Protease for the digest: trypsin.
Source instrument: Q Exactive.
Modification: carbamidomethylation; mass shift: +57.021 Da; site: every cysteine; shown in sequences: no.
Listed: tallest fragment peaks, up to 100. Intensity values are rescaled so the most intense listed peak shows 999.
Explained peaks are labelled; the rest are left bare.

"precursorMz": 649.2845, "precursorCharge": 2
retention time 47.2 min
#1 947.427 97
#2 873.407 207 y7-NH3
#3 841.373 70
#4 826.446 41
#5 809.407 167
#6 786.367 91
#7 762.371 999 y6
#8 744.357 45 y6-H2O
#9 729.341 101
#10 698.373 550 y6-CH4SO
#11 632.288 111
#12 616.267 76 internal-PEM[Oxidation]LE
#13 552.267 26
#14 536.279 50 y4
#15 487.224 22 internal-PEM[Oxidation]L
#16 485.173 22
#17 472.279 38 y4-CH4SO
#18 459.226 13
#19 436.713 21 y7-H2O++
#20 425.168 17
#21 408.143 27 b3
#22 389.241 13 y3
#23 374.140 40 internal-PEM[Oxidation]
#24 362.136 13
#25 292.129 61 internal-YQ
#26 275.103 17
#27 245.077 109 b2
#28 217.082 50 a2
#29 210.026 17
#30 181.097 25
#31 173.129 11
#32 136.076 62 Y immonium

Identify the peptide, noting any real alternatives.
DEYQPEM[Oxidation]LEK
Assignment confidence: high, 98%

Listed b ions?
b2 and b3.

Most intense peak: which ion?
m/z 762.371 represents y6, namely the last 6 residues (PEMLEK), charge 1+.

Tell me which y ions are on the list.
y3, y4 and y6.

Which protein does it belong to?
Collagen alpha-3(VI) chain (COL6A3, P12111), residues 1904 to 1913.